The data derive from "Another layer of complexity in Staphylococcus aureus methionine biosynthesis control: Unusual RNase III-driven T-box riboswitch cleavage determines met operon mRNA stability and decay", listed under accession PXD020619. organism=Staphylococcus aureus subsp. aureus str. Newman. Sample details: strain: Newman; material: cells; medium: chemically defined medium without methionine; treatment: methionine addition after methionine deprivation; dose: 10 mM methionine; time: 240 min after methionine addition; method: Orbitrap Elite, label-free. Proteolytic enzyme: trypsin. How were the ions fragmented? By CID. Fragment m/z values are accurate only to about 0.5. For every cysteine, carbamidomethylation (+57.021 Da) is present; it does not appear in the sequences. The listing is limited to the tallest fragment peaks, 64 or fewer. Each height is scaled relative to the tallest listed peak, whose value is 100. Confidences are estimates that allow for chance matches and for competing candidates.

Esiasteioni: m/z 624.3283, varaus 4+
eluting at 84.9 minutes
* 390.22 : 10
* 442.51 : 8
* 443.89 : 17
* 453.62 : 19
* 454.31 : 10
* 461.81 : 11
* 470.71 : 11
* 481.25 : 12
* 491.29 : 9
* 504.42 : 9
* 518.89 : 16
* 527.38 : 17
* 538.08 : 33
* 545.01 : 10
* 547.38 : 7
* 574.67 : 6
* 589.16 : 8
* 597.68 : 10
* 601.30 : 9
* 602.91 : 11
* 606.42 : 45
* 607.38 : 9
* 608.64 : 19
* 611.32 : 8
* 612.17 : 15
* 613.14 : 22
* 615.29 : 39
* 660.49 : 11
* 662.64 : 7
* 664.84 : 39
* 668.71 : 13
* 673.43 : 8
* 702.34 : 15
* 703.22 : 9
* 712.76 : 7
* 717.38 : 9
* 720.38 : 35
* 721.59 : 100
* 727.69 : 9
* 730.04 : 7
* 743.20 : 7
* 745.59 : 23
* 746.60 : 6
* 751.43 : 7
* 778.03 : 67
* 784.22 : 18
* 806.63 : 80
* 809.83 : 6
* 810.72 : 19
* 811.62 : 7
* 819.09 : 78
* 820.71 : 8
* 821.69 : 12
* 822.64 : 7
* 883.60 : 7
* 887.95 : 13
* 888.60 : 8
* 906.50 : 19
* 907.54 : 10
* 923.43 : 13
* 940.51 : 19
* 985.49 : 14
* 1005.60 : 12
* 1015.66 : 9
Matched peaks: y3 at 390.22, y4 at 491.29, b15 3+ at 538.08, y5 at 606.42, y5 isotope at 607.38, b11 2+ at 615.29, b12 2+ at 664.84, y6 at 720.38, b13 2+ at 721.59, b14 2+ at 778.03, b15 2+ at 806.63, y7 at 883.60, b8-H2O at 906.50, b8-H2O isotope at 907.54, y8-NH3 at 923.43, y8 at 940.51
Peptide call: VKEIKDNPAAYVLLGYNDTTNR
ID confidence: 90%
Close rivals: none
Modified residues: none | Theoretical neutral mass: 2493.2864 Da | Share of listed intensity explained: 47% | Bonds covered: 9 of 21 | Protein match: Pyridoxamine 5'-phosphate oxidase N-terminal domain-containing protein (NWMN_2282, A0A0H3KET0) | Position in protein: 55-76 | Organism: Staphylococcus aureus | Precursor neutral mass: 2493.284 Da | Order taken from the database: V1-Y11, T20-R22